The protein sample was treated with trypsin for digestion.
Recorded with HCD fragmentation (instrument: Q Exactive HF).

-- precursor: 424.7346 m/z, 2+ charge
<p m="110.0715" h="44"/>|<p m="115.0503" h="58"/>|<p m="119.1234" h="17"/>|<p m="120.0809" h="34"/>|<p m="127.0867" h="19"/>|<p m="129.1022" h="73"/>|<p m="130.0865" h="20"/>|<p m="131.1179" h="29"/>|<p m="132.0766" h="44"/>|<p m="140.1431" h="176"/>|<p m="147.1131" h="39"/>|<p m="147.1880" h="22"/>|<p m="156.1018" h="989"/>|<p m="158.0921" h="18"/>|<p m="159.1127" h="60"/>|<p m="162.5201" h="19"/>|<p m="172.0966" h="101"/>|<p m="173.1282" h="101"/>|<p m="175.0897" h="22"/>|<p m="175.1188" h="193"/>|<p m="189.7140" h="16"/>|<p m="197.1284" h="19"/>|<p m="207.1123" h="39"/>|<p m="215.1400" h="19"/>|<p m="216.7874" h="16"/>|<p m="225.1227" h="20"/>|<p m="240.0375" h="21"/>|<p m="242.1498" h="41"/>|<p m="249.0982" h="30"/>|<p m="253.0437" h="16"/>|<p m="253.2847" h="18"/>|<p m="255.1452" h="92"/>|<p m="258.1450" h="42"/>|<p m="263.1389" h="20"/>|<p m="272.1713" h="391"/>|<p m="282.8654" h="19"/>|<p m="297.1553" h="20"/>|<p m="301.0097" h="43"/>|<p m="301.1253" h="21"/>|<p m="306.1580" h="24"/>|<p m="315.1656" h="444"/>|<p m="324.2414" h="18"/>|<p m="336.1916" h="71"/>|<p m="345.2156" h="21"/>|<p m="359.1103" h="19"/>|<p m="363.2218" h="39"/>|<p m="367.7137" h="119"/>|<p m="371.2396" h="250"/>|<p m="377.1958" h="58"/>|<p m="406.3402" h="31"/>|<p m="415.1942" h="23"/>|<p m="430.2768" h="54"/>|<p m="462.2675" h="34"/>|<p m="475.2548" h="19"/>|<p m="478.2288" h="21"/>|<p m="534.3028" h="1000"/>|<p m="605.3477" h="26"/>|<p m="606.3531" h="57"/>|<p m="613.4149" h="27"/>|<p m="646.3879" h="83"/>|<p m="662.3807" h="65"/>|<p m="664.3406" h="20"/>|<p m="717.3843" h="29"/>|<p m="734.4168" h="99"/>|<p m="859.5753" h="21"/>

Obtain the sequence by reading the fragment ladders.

A neutral mass of 847.455 Da follows from the precursor at m/z 424.7346 with charge 2+.

y ladder (C-terminus first), start = water + proton (19.018):
y1 175.1188: +156.1010 = R
y2 272.1713: +97.0525 = P
y3 371.2396: +99.0683 = V
y4 534.3028: +163.0632 = Y
y ion 734.4168: +200.1140 = possibly L/I + S, or T + V
Mass difference, last y ion to MH+: 114.05 = maybe N, or G + G

b series, reading in from the N-terminus, initial value a proton (1.007):
b ion 115.0503: +114.0430 = maybe N, or G + G
b ion 315.1656: +200.1153 = possibly L/I + S, or T + V
b ion 478.2288: +163.0632 = Y
How far from the last b ion to MH+ minus water? 352.22 = a stretch that the mass alone does not identify

Partial sequence: (114.0430 Da)(200.1153 Da)YVPR.

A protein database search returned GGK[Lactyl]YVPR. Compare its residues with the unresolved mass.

GG weighs 114.043, for the gap of 114.0430.
K[Lactyl] weighs 200.116, for the gap of 200.1153.
Its calculated mass is 847.455 Da, and the precursor gives 847.455.

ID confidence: 90%
Marked peaks: 115.05 b2, 158.09 y1-NH3, 175.12 y1, 197.13 VP internal, 255.15 y2-NH3, 258.15 GK[Lactyl] internal, 263.14 YV internal, 272.17 y2, 297.16 b3-H2O, 315.17 b3, 367.71 y5++, 371.24 y3, 478.23 b4, 534.30 y4, 734.42 y5